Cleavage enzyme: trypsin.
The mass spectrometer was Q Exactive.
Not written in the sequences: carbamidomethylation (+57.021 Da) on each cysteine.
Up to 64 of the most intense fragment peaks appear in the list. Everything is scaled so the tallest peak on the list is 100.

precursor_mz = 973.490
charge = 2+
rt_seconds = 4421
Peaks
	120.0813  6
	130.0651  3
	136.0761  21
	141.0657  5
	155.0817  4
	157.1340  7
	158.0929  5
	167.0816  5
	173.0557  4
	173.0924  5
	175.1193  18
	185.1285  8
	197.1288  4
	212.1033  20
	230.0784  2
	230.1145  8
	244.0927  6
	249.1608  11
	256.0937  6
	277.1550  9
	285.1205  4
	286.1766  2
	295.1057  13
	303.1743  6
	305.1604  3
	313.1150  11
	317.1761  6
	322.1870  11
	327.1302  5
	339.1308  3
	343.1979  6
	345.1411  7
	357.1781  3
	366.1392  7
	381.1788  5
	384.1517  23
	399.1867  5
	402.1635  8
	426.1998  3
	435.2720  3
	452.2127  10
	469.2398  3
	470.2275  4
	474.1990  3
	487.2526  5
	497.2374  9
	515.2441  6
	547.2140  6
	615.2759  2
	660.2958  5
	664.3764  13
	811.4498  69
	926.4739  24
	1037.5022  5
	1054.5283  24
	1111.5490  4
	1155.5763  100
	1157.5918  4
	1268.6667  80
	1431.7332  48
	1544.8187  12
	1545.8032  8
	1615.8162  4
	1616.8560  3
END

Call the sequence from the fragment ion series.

The precursor sits at m/z 973.490 with charge 2+, so the neutral mass is 1944.965 Da.

y ions: C-terminus first, starting mass water plus a proton (19.018):
y1 175.1193: +156.1015 = R
y2 322.1870: +147.0677 = F
y3 435.2720: +113.0850 = L/I
y 664.3764: +229.1044 = a gap that may be Q + T (this step gives no order)
y 811.4498: +147.0734 = F
y 926.4739: +115.0241 = D
y 1054.5283: +128.0544 = Q
y 1155.5763: +101.0480 = T
y 1268.6667: +113.0904 = L/I
y 1431.7332: +163.0665 = Y
y 1544.8187: +113.0855 = L/I
Last y ion to MH+: 401.15 = a gap that this step does not resolve

With a proton (1.007) as the starting point, the b ladder from the N-terminus reads:
b2 173.0557: +172.0484 = a gap that may be D + G (this step gives no order)
b3 230.0784: +57.0227 = G
b5 402.1635: +172.0851 = a gap that may be A + T (this step gives no order)
b6 515.2441: +113.0806 = L/I

Result: [172.0484 Da]G[172.0851 Da]LYLTQDF[229.1044 Da]LFR, incomplete where a mass is shown. I and L are not distinguished.

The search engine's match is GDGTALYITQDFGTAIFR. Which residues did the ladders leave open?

172.0484: GD, 172.048 by calculation
172.0851: TA, 172.085 by calculation
229.1044: GTA, 229.106 by calculation
Its calculated mass is 1944.958 Da, and the precursor gives 1944.965.

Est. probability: 0.99
Ions assigned: 120.0813 is F immonium; 136.0761 is Y immonium; 155.0817 is TA-18 internal; 157.1340 is AL-28 internal; 158.0929 is y1-17; 173.0557 is b2; 173.0924 is TA internal; 175.1193 is y1; 185.1285 is AL internal; 212.1033 is TQ-18 internal; 230.0784 is b3; 230.1145 is TQ internal; 244.0927 is QD internal; 249.1608 is LY-28 internal; 277.1550 is LY internal; 286.1766 is TAL internal; 305.1604 is y2-17; 313.1150 is b4-18; 322.1870 is y2; 327.1302 is TQD-18 internal; 343.1979 is ITQ internal; 345.1411 is TQD internal; 384.1517 is b5-18; 402.1635 is b5; 435.2720 is y3; 487.2526 is a6; 497.2374 is b6-18; 515.2441 is b6; 660.2958 is b7-18; 664.3764 is y6; 811.4498 is y7; 926.4739 is y8; 1037.5022 is y9-17; 1054.5283 is y9; 1155.5763 is y10; 1268.6667 is y11; 1431.7332 is y12; 1544.8187 is y13